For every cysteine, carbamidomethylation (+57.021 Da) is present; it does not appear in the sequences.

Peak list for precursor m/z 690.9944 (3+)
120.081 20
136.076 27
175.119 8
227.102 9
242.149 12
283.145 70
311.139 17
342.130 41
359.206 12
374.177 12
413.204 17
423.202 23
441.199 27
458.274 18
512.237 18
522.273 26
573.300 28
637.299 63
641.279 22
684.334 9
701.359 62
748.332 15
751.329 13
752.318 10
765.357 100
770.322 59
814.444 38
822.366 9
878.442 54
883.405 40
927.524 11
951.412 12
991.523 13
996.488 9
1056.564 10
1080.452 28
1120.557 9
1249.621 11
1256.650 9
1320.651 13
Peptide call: FYPEDVAEEIIQDVTM(+15.99)R
ID confidence: 99%
Modified residues: oxidation on M16 | Error: -0.1 ppm | Explained intensity: 86% | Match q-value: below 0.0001 | From protein: Moesin/ezrin/radixin homolog 1 (erm-1, G5EGU8) | Protein positions: 85-101 | Taxon: Caenorhabditis elegans | Precursor neutral mass: 2069.961 Da | Residues the ladder does not order: F1-Y2, P3-V6, T15-M16
Peak annotations: Imm-F 120.081, Imm-Y 136.076, y1 175.119, int(PE) 227.102, int(IQ) 242.149, a2 283.145, b2 311.139, int(PED) 342.130, y3-64 359.206, y6-18^2 374.177, y3 423.202, int(PEDV) 441.199, y4-64 458.274, int(PEDVA) 512.237, y4 522.273, y5-64 573.300, y5 637.299, int(PEDVAE) 641.279, y12-18^2 701.359, y6-17 748.332, b6 751.329, y6 765.357, y7-64 814.444, b7 822.366, y7 878.442, y8-64 927.524, b8 951.412, y8 991.523, y9-64 1056.564, b9 1080.452, y9 1120.557, y10 1249.621, y11-64 1256.650, y11 1320.651

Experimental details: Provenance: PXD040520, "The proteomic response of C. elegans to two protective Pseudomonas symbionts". Derived from Caenorhabditis elegans. The study asks how two protective Pseudomonas isolates from the natural C. elegans microbiota change the host proteome. Wild-type worms were raised on peptone-free medium plates with lawns of P. lurida MYb11, P. fluorescens MYb115 or the control E. coli OP50, and were harvested as young adults, with four biological replicates per diet. Experimental condition: material: whole body; genotype: wild type; treatment: Escherichia coli OP50 (control); time: 12 h post L4 (young adult); medium: peptone-free medium plates. Proteins were digested with trypsin. Run on Orbitrap Fusion Lumos, fragmented with HCD.